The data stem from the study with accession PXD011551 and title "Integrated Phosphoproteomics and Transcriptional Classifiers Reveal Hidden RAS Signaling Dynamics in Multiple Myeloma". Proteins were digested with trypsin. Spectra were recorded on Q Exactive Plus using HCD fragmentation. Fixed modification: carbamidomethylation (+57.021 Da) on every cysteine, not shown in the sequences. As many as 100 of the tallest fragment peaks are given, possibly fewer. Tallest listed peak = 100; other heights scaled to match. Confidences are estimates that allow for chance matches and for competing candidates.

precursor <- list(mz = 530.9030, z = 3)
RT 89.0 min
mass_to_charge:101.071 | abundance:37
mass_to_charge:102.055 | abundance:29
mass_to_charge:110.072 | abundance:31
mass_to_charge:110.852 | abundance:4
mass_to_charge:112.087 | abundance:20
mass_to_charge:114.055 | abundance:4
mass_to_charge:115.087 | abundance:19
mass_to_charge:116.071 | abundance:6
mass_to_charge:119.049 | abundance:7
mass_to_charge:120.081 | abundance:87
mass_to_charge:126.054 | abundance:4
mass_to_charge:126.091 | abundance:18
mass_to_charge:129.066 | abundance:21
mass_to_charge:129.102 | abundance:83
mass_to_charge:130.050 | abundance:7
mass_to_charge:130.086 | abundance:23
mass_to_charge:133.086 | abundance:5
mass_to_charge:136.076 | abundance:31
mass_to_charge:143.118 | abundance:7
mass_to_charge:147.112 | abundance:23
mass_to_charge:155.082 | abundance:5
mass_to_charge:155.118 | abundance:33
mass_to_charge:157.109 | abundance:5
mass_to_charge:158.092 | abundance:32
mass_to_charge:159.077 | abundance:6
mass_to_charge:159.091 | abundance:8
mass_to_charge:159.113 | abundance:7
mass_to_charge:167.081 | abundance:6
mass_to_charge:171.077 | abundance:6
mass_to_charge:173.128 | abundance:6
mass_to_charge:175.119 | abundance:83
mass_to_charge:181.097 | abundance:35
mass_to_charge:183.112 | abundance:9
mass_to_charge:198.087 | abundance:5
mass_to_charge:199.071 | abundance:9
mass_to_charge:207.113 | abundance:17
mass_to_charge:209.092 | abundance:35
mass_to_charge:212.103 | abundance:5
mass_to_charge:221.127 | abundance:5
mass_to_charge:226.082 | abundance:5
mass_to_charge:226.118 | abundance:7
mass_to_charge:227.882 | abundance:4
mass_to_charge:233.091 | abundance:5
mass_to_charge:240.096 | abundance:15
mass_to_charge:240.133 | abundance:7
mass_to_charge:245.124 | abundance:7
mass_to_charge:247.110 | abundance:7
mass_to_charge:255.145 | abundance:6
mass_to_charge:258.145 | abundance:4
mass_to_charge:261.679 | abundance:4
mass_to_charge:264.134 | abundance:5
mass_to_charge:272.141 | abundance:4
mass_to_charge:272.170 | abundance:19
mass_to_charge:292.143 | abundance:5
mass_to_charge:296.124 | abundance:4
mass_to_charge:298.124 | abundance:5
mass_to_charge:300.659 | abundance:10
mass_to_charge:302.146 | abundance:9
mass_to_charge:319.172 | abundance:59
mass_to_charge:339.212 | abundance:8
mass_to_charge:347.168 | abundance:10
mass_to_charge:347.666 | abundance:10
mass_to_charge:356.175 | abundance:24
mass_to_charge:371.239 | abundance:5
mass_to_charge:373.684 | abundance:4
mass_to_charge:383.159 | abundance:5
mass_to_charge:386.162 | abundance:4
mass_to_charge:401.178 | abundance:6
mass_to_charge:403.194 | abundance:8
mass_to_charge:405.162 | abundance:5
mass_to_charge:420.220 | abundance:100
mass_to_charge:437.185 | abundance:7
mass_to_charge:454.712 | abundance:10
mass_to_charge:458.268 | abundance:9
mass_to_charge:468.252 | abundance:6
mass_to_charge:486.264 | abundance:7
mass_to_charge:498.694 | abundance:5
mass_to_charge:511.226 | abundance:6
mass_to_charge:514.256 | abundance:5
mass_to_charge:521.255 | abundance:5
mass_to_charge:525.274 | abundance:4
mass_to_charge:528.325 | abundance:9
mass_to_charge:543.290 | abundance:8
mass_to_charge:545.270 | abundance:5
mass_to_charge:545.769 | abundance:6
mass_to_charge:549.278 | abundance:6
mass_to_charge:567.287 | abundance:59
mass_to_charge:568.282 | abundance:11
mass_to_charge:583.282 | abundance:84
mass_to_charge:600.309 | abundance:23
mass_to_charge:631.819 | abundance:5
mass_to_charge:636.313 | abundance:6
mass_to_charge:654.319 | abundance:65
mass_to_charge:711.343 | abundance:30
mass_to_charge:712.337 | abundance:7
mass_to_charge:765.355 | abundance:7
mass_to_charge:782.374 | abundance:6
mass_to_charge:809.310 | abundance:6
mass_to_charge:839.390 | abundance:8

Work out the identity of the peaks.
immonium Q (101.071) | immonium E (102.055) | immonium R-NH3 (112.087) | immonium F (120.081) | y1-H2O (157.109) | y1-NH3 (158.092) | internal TG (159.077) | y1 (175.119) | b2-H3PO4 (183.112) | y2-NH3 (245.124) | b5-H3PO4++ (292.143) | y3-NH3 (302.146) | y3 (319.172) | b3-H3PO4 (339.212) | b6-H3PO4++ (356.175) | internal RED (401.178) | y4-NH3 (403.194) | b6++ (405.162) | y4 (420.220) | b3 (437.185) | b4-H3PO4 (468.252) | internal LRED (514.256) | y5-H2O (549.278) | y5 (567.287) | b5-H3PO4 (583.282) | y6-H2O (636.313) | y6 (654.319) | b6-H3PO4 (711.343) | y12++ (712.337) | y7-NH3 (765.355) | y7 (782.374) | b6 (809.310) | b7-H3PO4 (839.390)

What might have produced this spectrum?
1) S[Phospho]LREDQQSFTGSR (99%)

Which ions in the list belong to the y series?
y1, y3, y4, y5, y6, y7 and y12.

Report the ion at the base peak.
For m/z 420.220, the assignment is y4: the last 4 residues (TGSR), charge 1+.

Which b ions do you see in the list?
b3 and b6.

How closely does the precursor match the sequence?
Theory gives m/z 530.9018; the error is then +2.3 ppm.